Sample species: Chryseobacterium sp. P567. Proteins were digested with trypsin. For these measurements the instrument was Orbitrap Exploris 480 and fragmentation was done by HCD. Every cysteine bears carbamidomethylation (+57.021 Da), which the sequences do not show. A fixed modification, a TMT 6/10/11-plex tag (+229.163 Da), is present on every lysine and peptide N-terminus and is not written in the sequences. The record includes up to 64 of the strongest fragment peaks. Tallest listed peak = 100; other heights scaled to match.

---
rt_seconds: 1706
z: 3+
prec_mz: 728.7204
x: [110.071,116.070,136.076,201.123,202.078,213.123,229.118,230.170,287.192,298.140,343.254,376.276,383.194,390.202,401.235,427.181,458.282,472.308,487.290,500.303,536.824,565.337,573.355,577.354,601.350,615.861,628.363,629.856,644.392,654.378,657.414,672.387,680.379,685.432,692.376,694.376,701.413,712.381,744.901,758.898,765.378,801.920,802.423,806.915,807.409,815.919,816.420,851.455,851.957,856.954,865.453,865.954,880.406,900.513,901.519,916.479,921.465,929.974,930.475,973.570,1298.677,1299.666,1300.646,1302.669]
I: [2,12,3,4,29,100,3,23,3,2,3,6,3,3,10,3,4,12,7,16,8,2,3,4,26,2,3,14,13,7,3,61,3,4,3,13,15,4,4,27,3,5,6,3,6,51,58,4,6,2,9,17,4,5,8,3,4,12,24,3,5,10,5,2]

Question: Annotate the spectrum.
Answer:
116.070,y1 +P
213.123,y2 +P
287.192,b1 +G
973.570,b5
487.290,b5^2
536.824,b6^2 +V
565.337,b7^2 +G
629.856,b8^2 +E
694.376,b9^2 +E
758.898,b10^2 +E
815.919,b11^2 +N
865.453,b12^2 +V
929.974,b13^2 +E
806.915,b11-H2O^2
807.409,b11-NH3^2
921.465,b13-NH3^2
230.170,whole tag
816.420,b11^2 13C
865.954,b12^2 13C
930.475,b13^2 13C

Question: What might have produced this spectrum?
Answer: GKAEEVGEEENVELPP, probability 0.99

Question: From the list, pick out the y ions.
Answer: y1 and y2.